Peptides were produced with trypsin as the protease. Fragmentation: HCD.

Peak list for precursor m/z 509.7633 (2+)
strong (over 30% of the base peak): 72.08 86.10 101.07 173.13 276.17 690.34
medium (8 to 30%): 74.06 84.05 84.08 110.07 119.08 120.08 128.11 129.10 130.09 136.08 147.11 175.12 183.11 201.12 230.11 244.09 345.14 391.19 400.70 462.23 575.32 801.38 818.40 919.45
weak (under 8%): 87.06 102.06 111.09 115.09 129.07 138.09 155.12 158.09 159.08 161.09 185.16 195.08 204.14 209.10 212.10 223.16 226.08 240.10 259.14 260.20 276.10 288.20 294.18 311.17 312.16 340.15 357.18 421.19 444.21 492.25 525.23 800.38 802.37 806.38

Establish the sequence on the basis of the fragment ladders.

The uncharged mass of the precursor at m/z 509.7633 (2+) is 1017.512 Da.

Series: y; read from: C-terminus; start: water plus a proton (19.018):
y1 175.12: +156.10 = R
y2 276.17: +101.05 = T
y3 391.19: +115.02 = D
y4 462.23: +71.04 = A
y5 575.32: +113.09 = L/I
y6 690.34: +115.02 = D
y7 818.40: +128.06 = Q
y8 919.45: +101.05 = T
Whole peptide (MH+) minus the last y ion: 99.07 = V

The b ladder begins at 1.007 (a proton) and is read from the N-terminus:
b2 201.12: +200.11 = perhaps L/I + S, or T + V (order unknown)
b4 444.21: +243.09 = perhaps D + Q, or E + N, or G + W (order unknown)

Match: VTQDIADTR, calculated mass 1017.509 Da. The steps do not tell L from I, so the letters chosen there are not shown by the ladders.

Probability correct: 99%
Peak annotations: 276.17 = y2 | 72.08 = immonium V | 86.10 = immonium L/I | 690.34 = y6 | 173.13 = a2 | 101.07 = immonium Q | 462.23 = y4 | 575.32 = y5 | 818.40 = y7 | 74.06 = immonium T | 201.12 = b2 | 84.05 = immonium Q-NH3 | 400.70 = y7-H2O 2+ | 175.12 = y1 | 801.38 = y7-NH3 | 391.19 = y3 | 230.11 = TQ internal | 345.14 = TQD internal | 244.09 = QD internal | 919.45 = y8 | 183.11 = b2-H2O | 444.21 = b4 | 158.09 = y1-NH3 | 311.17 = b3-H2O | 800.38 = y7-H2O | 259.14 = y2-NH3 | 212.10 = TQ-H2O internal | 357.18 = QDI internal | 312.16 = b3-NH3